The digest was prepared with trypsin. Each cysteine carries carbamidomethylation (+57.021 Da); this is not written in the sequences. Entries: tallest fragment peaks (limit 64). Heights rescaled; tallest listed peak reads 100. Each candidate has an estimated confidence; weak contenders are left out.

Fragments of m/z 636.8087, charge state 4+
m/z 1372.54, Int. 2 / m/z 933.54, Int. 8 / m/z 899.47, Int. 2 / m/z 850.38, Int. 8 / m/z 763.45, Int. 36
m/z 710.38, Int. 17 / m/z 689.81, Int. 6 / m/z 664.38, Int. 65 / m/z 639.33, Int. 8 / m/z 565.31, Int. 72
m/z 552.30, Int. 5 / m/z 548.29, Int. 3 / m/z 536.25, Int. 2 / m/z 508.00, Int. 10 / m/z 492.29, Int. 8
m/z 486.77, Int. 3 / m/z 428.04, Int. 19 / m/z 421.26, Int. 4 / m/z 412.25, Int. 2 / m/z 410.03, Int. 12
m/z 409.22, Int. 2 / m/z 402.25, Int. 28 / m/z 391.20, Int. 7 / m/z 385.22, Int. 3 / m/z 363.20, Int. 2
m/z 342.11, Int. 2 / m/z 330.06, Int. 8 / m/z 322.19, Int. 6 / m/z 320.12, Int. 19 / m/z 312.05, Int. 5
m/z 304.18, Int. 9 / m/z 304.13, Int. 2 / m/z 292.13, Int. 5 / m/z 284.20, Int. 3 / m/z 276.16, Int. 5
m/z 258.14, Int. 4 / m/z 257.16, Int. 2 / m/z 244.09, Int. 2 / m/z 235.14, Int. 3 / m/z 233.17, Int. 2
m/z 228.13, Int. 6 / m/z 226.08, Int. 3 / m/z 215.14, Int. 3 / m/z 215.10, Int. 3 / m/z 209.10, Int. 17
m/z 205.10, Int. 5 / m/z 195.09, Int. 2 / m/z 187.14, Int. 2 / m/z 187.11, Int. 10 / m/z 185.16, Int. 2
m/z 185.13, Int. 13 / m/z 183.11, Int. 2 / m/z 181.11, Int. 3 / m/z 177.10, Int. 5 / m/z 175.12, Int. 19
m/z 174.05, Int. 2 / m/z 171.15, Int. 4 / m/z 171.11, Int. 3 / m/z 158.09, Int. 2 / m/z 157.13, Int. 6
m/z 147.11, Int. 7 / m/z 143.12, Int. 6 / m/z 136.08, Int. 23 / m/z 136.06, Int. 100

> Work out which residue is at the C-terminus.
Lysine, K.

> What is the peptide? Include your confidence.
HAIVAITEHMCDVDELASYIEK
Certainty: 0.99

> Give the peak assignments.
136.08: immonium Y, 209.10: b2, 710.38: y6, 304.18: b3-H2O, 639.33: y5, 492.29: b5, 147.11: y1, 689.81: b12(2+), 322.19: b3, 276.16: y2, 258.14: y2-H2O, 421.26: b4, 181.11: a2, 486.77: b9(2+)

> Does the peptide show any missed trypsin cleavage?
No missed sites.

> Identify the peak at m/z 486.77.
The identity of the m/z 486.77 peak is b9(2+): the first 9 residues (HAIVAITEH), charge 2+.